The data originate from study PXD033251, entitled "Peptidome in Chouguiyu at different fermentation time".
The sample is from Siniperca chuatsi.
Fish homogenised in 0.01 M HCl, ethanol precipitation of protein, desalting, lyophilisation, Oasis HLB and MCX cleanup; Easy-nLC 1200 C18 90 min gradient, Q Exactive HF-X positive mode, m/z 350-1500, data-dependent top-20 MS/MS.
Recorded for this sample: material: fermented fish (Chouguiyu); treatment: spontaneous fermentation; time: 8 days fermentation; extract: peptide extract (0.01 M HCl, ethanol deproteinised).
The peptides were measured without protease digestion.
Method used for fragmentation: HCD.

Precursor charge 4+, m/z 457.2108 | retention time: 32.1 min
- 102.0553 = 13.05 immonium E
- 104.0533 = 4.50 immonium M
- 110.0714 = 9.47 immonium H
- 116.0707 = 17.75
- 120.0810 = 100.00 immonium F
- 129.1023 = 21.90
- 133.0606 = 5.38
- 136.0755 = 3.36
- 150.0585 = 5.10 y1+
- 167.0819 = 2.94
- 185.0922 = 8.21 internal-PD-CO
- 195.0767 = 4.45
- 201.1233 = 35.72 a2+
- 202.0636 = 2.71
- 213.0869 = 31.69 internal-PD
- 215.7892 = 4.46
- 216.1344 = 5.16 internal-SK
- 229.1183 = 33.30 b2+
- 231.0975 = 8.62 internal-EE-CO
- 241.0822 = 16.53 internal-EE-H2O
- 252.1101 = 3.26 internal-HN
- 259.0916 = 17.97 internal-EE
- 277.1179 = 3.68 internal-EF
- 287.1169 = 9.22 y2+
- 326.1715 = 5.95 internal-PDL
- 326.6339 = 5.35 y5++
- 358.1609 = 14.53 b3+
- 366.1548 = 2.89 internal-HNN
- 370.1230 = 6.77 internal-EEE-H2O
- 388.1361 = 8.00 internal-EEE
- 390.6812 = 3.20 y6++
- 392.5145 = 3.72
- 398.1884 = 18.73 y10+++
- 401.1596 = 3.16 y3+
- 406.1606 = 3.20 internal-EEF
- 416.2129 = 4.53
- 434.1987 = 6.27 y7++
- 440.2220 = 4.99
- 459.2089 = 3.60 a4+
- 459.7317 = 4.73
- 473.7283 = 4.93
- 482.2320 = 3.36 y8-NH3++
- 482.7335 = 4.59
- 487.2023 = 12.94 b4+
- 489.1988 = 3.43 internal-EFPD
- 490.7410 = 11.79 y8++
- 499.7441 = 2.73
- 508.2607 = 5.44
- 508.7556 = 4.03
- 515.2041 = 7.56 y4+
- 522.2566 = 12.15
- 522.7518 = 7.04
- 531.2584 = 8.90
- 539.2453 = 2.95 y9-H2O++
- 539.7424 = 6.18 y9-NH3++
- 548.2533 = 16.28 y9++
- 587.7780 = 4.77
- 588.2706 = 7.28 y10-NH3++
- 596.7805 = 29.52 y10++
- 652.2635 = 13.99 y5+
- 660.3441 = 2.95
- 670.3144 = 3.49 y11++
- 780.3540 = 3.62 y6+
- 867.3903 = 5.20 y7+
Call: VEEEFPDLSKHNNHM
Reliability: 99%
Elemental formula: C78H116N22O27S; Bond coverage: 13 of 14; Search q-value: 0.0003; Source protein: creatine kinase (C7ASM1); Neutral mass: 1824.814 Da; Order not fixed by the main ion series: V1-E2